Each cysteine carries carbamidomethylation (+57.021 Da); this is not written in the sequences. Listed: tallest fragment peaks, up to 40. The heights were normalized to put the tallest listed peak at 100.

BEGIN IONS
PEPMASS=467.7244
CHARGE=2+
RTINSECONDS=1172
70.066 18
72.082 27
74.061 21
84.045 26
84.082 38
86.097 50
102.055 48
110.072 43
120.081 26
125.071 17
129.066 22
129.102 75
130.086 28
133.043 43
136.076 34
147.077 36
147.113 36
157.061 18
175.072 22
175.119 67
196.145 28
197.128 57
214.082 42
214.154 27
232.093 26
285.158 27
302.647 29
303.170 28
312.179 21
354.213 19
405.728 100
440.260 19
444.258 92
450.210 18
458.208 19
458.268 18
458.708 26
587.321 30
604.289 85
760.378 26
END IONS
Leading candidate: SSGVCPATR [confident, 99%]
Calculated monoisotopic mass: 933.4338 Da
Error: +0.5 ppm
Share of listed intensity explained: 39%
Cleavages seen: 5 of 8
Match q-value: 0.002
Species: Mus musculus
Measured neutral mass: 933.434 Da
Residues whose order the peaks leave open: P6-T8
Peak annotations: 70.066 imm(P) | 72.082 imm(V) | 74.061 imm(T) | 133.043 imm(C(cam)) | 147.077 a_2 | 157.061 b_2-H2O | 175.072 b_2 | 175.119 y_1 | 214.082 b_3-H2O | 232.093 b_3 | 302.647 y_5++ | 444.258 y_4 | 604.289 y_5 | 760.378 y_7

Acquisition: Sample species: Mus musculus. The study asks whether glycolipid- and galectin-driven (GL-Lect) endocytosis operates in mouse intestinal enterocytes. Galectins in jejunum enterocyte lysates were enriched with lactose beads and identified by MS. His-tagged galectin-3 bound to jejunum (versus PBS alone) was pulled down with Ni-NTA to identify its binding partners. Sample conditions: strain: C57BL/6; material: jejunum enterocytes. Proteins were subjected to digestion with trypsin. The fragments were produced by HCD.